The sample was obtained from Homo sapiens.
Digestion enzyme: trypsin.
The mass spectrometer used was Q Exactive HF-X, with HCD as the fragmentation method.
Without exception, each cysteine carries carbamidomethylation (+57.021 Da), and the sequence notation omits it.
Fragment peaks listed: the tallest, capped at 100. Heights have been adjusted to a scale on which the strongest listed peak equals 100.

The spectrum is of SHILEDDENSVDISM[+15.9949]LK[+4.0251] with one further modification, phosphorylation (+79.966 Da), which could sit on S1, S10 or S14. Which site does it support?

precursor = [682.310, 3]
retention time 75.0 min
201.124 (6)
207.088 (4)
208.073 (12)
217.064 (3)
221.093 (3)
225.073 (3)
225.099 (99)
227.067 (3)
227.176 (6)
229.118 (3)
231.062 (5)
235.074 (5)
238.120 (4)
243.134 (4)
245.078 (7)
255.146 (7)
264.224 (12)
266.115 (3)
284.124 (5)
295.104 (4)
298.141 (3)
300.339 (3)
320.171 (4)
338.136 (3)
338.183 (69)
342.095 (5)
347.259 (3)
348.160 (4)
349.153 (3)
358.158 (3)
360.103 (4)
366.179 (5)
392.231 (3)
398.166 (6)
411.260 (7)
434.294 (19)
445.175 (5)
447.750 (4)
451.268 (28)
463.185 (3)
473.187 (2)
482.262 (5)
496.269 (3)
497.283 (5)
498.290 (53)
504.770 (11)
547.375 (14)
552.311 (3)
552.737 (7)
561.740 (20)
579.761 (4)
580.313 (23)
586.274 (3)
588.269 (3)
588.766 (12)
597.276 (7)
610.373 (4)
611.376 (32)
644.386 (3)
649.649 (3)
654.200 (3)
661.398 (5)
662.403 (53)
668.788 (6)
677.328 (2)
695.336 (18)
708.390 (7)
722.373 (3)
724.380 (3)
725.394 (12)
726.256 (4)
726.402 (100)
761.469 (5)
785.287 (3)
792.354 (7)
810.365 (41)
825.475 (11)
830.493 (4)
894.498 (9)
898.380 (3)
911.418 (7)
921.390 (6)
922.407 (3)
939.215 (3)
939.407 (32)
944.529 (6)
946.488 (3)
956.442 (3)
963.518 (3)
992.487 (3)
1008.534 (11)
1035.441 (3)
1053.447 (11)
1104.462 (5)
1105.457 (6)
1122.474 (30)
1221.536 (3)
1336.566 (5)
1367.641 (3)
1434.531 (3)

The peptide is SHILEDDENS[+79.9663]VDISM[+15.9949]LK[+4.0251], with the modification on S10. It is S10, and not S14, that fits y4 at 498.290, y5 at 611.376 and y6 at 726.402. With the modification on S10 there is a fit to b2 at 225.099, b3 at 338.183 and b7 at 810.365; with it on S1 there is not.

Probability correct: 0.99
Assigned peaks: 264.224 y2, 411.260 y3, 498.290 y4, 611.376 y5, 726.402 y6, 825.475 y7, 225.099 b2, 338.183 b3, 451.268 b4, 580.313 b5, 695.336 b6, 810.365 b7, 939.407 b8, 1053.447 b9, 1434.531 b12, 347.259 y3-CH4SO, 434.294 y4-CH4SO, 547.375 y5-CH4SO, 662.403 y6-CH4SO, 708.390 y6-H2O, 761.469 y7-CH4SO, 894.498 y8-H3PO4, 447.750 y8-H3PO4++, 1008.534 y9-H3PO4, 504.770 y9-H3PO4++, 1367.641 y12-H3PO4, 207.088 b2-H2O, 320.171 b3-H2O, 677.328 b6-H2O, 792.354 b7-H2O, 921.390 b8-H2O, 1035.441 b9-H2O, 1122.474 b10-H3PO4, 561.740 b10-H3PO4++, 1221.536 b11-H3PO4, 1336.566 b12-H3PO4, 668.788 b12-H3PO4++, 552.311 a5, 911.418 a8, 649.649 p-H3PO4+++, 201.124 int IS, 217.064 int SM[+15.9949]-H2O, 227.067 int ED-H2O, 227.176 int IL, 229.118 int DI, 231.062 int DD, 235.074 int SM[+15.9949], 243.134 int LE, 245.078 int ED, 342.095 int EDD-H2O, 348.160 int ISM[+15.9949], 360.103 int EDD, 463.185 int DISM[+15.9949], 473.187 int LEDD